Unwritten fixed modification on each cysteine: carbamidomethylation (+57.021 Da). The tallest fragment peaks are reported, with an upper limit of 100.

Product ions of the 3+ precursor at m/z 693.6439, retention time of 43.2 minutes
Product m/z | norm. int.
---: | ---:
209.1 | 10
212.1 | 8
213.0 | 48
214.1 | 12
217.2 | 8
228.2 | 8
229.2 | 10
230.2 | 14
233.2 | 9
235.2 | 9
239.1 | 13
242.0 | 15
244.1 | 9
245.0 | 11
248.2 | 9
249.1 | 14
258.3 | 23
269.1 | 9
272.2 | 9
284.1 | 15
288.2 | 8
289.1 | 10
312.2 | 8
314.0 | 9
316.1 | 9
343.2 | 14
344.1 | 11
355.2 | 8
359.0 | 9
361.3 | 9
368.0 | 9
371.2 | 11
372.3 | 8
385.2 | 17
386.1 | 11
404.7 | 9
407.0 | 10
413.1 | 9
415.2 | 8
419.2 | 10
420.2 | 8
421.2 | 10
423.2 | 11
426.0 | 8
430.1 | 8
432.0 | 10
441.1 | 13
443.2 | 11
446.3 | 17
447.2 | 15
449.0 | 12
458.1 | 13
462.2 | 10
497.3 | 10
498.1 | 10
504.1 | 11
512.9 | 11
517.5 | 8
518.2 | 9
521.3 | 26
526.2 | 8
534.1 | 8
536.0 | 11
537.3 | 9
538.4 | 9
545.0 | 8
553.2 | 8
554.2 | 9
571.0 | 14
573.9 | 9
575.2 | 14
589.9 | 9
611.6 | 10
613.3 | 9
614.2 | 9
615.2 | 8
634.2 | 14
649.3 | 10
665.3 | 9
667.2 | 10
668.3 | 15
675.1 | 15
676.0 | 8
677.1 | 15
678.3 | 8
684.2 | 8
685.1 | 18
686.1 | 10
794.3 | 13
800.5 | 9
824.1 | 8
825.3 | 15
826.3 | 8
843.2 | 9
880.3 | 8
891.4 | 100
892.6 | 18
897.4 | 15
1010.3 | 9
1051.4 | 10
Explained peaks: 242.0 -> b2, 289.1 -> y2, 371.2 -> b3, 430.1 -> a4, 458.1 -> b4, 521.3 -> y4, 526.2 -> y8²⁺, 553.2 -> b5-H2O, 634.2 -> y5, 649.3 -> y10²⁺, 794.3 -> y6, 891.4 -> y7, 892.6 -> y7 M+1, 897.4 -> b8, 1051.4 -> y8
Best match: QIESLNPDMCPCLTMNR (confident)
Modifications: only the fixed ones
Formula: C83H139N25O29S4
Theoretical neutral mass: 2077.9053 Da
Precursor mass error: +2.2 ppm
Matched intensity: 23%
Bonds covered: 11 of 16
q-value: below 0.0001
Protein match: Quinolinate synthase (nadA, Q9KWZ1)
Residues: 309-325
Precursor neutral mass: 2077.910 Da
Order taken from the database: Q1-I2, L5-P7, T14-M15, N16-R17

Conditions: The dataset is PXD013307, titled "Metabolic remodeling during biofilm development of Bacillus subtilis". The analysed material came from Bacillus subtilis subsp. subtilis NCIB 3610 = ATCC 6051 = DSM 10. Digestion protease: trypsin. Dissociation method: HCD. The fragment scans are low resolution (about ±0.5 m/z).